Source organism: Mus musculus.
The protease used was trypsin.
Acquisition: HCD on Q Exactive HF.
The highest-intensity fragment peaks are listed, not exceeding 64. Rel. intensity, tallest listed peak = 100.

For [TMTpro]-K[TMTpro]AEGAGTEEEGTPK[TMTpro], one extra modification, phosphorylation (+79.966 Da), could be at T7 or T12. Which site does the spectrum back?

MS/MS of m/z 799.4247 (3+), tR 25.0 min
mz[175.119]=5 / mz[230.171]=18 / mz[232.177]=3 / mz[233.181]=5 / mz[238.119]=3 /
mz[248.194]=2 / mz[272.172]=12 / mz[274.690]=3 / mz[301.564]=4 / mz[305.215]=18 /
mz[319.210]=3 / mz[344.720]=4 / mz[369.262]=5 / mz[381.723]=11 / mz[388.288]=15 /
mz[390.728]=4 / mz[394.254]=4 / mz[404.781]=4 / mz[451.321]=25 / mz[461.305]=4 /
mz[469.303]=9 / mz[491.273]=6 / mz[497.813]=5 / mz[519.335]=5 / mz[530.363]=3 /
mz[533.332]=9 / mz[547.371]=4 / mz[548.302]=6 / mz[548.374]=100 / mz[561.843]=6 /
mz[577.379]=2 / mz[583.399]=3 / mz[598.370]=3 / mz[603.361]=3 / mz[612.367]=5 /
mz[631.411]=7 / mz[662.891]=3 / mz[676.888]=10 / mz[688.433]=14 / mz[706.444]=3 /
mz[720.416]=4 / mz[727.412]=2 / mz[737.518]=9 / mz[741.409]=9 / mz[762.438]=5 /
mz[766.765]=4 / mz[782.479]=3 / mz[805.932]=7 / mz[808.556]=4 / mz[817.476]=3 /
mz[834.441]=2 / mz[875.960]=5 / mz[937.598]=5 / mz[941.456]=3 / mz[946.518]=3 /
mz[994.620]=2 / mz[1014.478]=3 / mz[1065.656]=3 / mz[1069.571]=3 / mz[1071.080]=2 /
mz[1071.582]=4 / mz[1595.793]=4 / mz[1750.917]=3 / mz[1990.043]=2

The modified site is T12, giving [TMTpro]-K[TMTpro]AEGAGTEEEGT[Phospho]PK[TMTpro]. A fit to b8(2+) at 676.888, b9(2+) at 741.409 and b10(2+) at 805.932 is obtained with T12 and not with T7.

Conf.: high
Marked peaks: 548.374 (y2), 451.321 (y1), 305.215 (intact tag), 688.433 (y4-H3PO4), 676.888 (b8(2+)), 469.303 (b3(2+)), 737.518 (b1), 741.409 (b9(2+)), 533.332 (b5(2+)), 631.411 (y3-H3PO4), 805.932 (b10(2+)), 561.843 (b6(2+)), 875.960 (b12-H3PO4(2+)), 612.367 (b7(2+)), 497.813 (b4(2+)), 937.598 (b3), 369.262 (b1(2+)), 766.765 (parent-H3PO4(3+)), 404.781 (b2(2+)), 808.556 (b2), 344.720 (y4-H3PO4(2+)), 274.690 (y2(2+)), 817.476 (y5-H3PO4), 946.518 (y6-H3PO4), 603.361 (b7-H2O(2+)), 530.363 (y2-H2O), 1750.917 (b12-H3PO4), 1065.656 (b5), 834.441 (b11(2+)), 994.620 (b4)